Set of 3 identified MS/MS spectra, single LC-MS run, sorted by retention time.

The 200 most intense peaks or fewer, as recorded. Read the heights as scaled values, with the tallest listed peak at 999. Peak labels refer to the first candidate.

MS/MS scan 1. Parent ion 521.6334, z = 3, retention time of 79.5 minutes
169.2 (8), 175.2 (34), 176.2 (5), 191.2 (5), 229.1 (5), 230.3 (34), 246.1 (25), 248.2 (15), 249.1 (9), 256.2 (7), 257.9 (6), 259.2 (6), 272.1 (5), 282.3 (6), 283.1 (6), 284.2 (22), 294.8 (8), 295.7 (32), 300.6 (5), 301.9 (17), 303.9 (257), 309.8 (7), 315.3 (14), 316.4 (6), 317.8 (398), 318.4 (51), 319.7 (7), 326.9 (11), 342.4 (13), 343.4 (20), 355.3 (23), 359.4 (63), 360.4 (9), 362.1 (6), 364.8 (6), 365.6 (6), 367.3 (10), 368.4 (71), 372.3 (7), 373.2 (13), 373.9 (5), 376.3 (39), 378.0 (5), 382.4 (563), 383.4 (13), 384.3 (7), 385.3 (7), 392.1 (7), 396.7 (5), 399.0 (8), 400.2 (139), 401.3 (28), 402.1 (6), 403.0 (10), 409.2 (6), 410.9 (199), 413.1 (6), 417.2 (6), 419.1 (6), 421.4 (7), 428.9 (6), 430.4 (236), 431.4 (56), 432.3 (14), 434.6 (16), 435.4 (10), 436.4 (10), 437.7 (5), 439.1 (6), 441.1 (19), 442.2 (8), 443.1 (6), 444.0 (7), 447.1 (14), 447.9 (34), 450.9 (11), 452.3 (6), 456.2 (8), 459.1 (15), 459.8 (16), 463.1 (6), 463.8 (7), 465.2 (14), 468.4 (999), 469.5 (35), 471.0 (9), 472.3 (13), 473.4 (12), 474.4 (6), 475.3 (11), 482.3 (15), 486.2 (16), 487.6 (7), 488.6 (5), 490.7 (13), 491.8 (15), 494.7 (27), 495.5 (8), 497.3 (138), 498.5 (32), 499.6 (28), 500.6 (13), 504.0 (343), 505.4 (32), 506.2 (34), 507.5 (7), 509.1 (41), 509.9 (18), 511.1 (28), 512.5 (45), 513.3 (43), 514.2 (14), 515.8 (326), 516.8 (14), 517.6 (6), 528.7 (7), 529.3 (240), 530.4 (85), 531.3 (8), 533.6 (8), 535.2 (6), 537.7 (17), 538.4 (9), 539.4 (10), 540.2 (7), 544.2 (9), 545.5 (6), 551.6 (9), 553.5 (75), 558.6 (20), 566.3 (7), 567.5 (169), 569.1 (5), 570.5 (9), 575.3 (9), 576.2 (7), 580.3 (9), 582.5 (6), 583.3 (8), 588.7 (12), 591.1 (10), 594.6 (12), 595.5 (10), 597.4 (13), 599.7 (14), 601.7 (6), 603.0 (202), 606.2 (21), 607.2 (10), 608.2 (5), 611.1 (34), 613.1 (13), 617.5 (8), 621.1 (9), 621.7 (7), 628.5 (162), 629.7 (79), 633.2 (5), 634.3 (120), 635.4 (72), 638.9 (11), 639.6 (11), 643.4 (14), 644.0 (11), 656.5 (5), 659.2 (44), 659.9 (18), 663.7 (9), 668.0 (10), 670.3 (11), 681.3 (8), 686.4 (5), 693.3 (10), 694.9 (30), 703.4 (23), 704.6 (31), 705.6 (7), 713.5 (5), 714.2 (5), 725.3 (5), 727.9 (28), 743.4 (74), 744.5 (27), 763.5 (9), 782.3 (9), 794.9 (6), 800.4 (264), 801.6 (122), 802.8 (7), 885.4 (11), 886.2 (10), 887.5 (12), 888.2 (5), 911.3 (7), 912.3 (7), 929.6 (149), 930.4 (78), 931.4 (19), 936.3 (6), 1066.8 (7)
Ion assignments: 175.2 -> y_1; 246.1 -> y_2; 430.4 -> y_4; 529.3 -> y_5; 628.5 -> y_6; 743.4 -> y_7; 800.4 -> y_8; 929.6 -> y_9; 343.4 -> b_1; 400.2 -> b_2; 497.3 -> b_3; 634.3 -> b_4; 317.8 -> b_4(2+); 382.4 -> b_5(2+); 410.9 -> b_6(2+); 468.4 -> b_7(2+); 567.5 -> b_9(2+); 603.0 -> b_10(2+); 694.9 -> b_12(2+); 515.8 -> parent-18(3+); 401.3 -> b_2 iso1; 431.4 -> y_4 iso1; 498.5 -> b_3 iso1; 530.4 -> y_5 iso1; 744.5 -> y_7 iso1; 801.6 -> y_8 iso1; 930.4 -> y_9 iso1
Ranking:
#1 (tmt)-LGPHQ(deam)GDVVALAR: 98%
Mods: a TMT 6/10/11-plex tag on the N-terminus and deamidation on Q5
Protein match: dihydropyrimidine dehydrogenase (NADP(+)) (PAPYR_2780, A0ABQ8UP25)
Position in protein: 728-740
Observed mass: 1561.878 Da

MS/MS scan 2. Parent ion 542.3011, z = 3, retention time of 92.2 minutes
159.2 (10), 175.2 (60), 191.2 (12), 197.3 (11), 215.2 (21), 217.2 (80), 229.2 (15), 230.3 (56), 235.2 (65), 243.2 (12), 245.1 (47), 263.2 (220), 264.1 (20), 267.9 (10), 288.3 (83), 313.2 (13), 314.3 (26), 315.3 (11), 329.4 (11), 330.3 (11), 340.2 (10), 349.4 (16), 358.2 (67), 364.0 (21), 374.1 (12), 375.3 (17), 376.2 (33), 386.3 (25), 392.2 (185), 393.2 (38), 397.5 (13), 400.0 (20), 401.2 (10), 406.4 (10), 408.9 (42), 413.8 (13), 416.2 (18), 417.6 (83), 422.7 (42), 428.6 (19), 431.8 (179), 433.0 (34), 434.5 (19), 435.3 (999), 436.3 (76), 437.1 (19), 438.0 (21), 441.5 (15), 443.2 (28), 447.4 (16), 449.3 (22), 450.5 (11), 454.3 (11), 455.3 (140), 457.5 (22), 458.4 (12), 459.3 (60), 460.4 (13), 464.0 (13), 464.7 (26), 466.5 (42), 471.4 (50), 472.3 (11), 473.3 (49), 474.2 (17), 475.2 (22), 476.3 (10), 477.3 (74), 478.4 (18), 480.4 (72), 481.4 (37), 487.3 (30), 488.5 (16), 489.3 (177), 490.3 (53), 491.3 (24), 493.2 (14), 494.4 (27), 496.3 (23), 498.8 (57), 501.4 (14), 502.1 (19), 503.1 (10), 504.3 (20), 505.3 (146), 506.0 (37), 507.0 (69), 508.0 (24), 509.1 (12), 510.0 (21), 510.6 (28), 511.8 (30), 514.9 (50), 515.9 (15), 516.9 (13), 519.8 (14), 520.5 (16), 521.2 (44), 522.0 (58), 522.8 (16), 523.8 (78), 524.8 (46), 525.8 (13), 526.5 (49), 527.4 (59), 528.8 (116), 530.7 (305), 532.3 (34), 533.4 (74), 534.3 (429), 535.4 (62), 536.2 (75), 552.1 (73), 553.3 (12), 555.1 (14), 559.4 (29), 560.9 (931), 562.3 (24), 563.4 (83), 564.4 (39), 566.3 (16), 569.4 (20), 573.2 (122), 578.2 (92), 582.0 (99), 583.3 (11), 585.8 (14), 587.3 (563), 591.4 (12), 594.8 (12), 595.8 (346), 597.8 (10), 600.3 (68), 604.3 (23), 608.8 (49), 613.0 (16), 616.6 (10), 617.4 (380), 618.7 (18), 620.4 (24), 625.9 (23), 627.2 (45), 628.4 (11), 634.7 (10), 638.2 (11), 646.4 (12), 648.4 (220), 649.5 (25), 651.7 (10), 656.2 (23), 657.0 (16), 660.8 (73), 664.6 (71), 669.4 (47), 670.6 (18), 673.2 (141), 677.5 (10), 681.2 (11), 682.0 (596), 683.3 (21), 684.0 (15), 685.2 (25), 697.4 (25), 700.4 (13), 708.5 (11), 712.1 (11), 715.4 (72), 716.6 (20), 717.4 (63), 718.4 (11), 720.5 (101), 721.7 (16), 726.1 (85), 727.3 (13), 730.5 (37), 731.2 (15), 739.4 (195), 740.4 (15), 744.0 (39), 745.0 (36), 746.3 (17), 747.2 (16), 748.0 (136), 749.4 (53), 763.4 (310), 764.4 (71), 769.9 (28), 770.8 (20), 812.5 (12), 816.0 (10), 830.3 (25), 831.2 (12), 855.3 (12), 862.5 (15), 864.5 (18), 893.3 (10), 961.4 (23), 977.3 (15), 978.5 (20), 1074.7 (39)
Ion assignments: 175.2 -> y_1; 288.3 -> y_2; 435.3 -> y_3; 534.3 -> y_4; 648.4 -> y_5; 763.4 -> y_6; 560.9 -> y_7(2+); 617.4 -> y_8(2+); 682.0 -> y_9(2+); 455.3 -> y_9(3+); 739.4 -> y_10(2+); 263.2 -> b_2; 392.2 -> b_3; 505.3 -> b_4; 431.8 -> b_5(2+); 489.3 -> b_6(2+); 595.8 -> b_8(2+); 726.1 -> b_10(2+); 245.1 -> b_2-18; 393.2 -> b_3 iso1; 436.3 -> y_3 iso1; 535.4 -> y_4 iso1; 649.5 -> y_5 iso1; 764.4 -> y_6 iso1
Ranking:
#1 FDEIK(tmt)DNVFIR: 99%
Mods: a TMT 6/10/11-plex tag on K5
Observed mass: 1623.881 Da

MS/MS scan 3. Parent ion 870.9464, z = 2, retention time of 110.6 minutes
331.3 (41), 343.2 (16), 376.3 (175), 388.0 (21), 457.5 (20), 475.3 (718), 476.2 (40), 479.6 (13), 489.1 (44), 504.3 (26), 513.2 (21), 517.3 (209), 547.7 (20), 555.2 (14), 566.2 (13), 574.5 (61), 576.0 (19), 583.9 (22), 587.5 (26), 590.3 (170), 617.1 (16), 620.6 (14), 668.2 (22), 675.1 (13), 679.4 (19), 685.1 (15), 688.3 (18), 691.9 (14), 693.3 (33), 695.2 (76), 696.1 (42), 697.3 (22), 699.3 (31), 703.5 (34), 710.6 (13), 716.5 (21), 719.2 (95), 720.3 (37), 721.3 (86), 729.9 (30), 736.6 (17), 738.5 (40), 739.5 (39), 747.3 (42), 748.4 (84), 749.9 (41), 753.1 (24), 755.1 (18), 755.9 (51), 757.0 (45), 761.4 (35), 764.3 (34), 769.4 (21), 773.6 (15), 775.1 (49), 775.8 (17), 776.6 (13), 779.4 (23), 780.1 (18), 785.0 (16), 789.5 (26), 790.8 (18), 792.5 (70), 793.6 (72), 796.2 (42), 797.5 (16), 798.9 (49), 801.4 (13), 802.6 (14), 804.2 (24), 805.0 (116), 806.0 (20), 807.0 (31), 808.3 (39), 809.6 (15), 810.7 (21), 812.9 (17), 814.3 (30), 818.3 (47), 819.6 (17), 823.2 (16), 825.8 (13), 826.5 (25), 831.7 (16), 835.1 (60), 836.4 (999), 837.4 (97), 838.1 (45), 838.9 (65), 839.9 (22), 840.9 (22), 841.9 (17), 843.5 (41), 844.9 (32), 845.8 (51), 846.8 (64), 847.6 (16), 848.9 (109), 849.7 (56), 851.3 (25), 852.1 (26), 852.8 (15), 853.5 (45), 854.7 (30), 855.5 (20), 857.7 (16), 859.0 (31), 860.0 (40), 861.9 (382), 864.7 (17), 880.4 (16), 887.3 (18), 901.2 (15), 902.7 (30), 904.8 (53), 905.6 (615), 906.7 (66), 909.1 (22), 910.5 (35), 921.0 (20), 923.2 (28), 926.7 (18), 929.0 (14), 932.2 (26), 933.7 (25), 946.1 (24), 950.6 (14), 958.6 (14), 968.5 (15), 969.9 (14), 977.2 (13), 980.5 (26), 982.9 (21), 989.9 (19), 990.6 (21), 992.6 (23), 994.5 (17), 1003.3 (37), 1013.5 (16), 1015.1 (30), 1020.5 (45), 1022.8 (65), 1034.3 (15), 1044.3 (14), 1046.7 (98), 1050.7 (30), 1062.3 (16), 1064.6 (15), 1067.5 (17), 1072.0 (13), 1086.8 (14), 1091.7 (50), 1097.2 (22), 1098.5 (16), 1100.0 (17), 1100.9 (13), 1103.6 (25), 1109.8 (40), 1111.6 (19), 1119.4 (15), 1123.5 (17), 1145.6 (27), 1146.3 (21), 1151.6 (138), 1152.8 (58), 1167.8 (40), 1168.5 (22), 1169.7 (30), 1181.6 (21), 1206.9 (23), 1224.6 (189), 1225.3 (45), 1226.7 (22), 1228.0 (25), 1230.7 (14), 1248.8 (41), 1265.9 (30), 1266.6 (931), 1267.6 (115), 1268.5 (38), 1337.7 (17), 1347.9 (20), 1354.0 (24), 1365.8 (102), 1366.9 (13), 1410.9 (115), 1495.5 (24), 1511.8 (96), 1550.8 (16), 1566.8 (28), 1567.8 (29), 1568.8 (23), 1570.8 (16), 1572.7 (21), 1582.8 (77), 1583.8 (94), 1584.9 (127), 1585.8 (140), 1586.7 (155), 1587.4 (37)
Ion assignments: 376.3 -> y_1; 475.3 -> y_2; 590.3 -> y_3; 719.2 -> y_4; 905.6 -> y_5; 1020.5 -> y_6; 1224.6 -> y_8; 1410.9 -> y_10; 331.3 -> b_1; 517.3 -> b_3; 721.3 -> b_5; 836.4 -> b_6; 1151.6 -> b_8; 1266.6 -> b_9; 1365.8 -> b_10; 818.3 -> b_6-18; 861.9 -> parent-18(2+); 476.2 -> y_2 iso1; 720.3 -> y_4 iso1; 837.4 -> b_6 iso1; 906.7 -> y_5 iso1; 1152.8 -> b_8 iso1; 1267.6 -> b_9 iso1; 1366.9 -> b_10 iso1
Ranking:
#1 (tmt)-TGEGFDWEN(deam)VK(tmt): 99%
Mods: a TMT 6/10/11-plex tag on the N-terminus, deamidation on N9 and a TMT 6/10/11-plex tag on K11
Protein match: S-adenosylmethionine synthase (PAPYR_3833, A0ABQ8UNS9)
Position in protein: 376-386
Observed mass: 1739.878 Da

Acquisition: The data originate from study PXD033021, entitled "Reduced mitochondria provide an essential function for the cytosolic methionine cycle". The analysed material came from Paratrimastix pyriformis. Differential centrifugation fractions (9 pellets plus cytosol); SP3 trypsin digestion; TMT10plex labelling; pooled and high-pH reversed-phase fractionated into 8 fractions; nanoLC on 50 cm EASY-Spray column, Orbitrap Fusion SPS-MS3. Sample details: material: cells; tmt channels: differential centrifugation subcellular fractions (LOPIT). Peptides were generated by digestion with trypsin. Data were collected with CID fragmentation on Orbitrap Fusion. Low-resolution MS/MS; allow 0.5 m/z on fragment masses.